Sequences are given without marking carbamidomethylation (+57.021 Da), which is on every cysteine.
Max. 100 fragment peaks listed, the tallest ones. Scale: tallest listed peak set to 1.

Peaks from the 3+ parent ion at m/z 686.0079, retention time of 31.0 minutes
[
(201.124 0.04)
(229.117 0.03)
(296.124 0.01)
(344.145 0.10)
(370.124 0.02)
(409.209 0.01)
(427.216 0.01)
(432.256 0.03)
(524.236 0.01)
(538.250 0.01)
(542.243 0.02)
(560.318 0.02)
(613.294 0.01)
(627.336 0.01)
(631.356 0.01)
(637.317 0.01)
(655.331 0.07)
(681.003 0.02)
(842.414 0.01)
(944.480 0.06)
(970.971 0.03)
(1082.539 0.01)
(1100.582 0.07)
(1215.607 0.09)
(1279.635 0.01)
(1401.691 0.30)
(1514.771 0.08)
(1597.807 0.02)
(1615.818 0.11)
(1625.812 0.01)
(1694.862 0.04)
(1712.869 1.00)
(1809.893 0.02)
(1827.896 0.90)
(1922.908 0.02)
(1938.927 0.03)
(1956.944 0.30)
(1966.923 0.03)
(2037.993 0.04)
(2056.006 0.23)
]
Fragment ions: 201.12 is a2+; 229.12 is b2+; 344.15 is b3+; 427.22 is internal DPTL; 432.26 is y4+; 524.24 is b5-H2O+; 542.24 is b5+; 560.32 is y5+; 613.29 is internal PTLWD; 627.34 is a6+; 631.36 is y6+; 637.32 is b6-H2O+; 655.33 is b6+; 944.48 is y9+; 1100.58 is y10+; 1215.61 is y11+; 1401.69 is y12+; 1514.77 is y13+; 1597.81 is y14-H2O+; 1615.82 is y14+; 1694.86 is y15-H2O+; 1712.87 is y15+; 1809.89 is y16-H2O+; 1827.90 is y16+; 1938.93 is y17-H2O+; 1956.94 is y17+; 2056.01 is parent+
Candidates:
- VEDPTLWDRPSEAQAVSR, probability 0.99
Mods: none | Calculated monoisotopic mass: 2055.0021 Da | Backbone bonds with an ion: 12 of 17 | From protein: Peptide chain release factor 2 (prfB, B8GWM3) | Organism: Caulobacter vibrioides | Order taken from the database: P10-E12, A15-R18

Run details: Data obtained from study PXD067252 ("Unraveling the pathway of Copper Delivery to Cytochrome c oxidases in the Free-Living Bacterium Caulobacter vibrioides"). The sample was sourced from Caulobacter vibrioides NA1000. Proteins were proteolysed with trypsin. Which instrument? timsTOF Pro.